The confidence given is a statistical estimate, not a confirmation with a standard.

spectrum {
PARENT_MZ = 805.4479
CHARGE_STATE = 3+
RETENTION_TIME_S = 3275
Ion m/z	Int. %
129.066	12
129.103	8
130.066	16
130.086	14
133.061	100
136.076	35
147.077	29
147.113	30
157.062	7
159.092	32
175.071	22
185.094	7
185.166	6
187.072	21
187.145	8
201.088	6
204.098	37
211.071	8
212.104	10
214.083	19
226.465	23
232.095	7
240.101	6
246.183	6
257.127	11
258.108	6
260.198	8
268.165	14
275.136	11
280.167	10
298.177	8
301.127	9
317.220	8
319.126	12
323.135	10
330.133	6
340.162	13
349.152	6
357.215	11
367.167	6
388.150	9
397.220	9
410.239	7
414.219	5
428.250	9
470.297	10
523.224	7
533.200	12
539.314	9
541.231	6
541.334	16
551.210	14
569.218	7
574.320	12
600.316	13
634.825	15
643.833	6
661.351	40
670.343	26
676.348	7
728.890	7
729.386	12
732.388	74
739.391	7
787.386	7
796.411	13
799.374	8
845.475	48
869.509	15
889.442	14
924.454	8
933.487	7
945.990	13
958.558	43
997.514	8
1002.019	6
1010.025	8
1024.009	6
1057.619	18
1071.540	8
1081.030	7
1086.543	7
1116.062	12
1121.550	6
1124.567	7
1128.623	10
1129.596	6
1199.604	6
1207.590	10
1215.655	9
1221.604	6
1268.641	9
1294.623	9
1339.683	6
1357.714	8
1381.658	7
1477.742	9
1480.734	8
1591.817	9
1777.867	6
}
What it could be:
1. LTAALASQISDGASAVLLASEQAVK (fairly high)
Mass error: +6.4 ppm | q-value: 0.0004 | Observed mass: 2413.322 Da | Residues the ladder does not order: L1-A4, S7-I9, S10-A15, E21-Q22
Fragment assignments:
y1	147.11
y2	246.18
y3	317.22
y5	574.32
y6	661.35
y7	732.39
y8	845.48
y9	958.56
y10	1057.62
b4	357.22
b5	470.30
b6	541.33
b9	869.51
y1-H2O	129.10
y1-NH3	130.09
y4-NH3	428.25
b3-H2O	268.17
b8-NH3	739.39
b14-H2O	1268.64
b15-H2O	1339.68
a2	187.15

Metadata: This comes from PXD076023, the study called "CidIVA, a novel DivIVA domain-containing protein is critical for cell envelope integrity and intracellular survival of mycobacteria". Sample details: organism: Mycobacterium smegmatis; material: cell lysate immunoprecipitate; treatment: anti-FLAG pull-down; time: 12 h growth. Proteins were cut into peptides with trypsin. Acquired on orbitrap with HCD.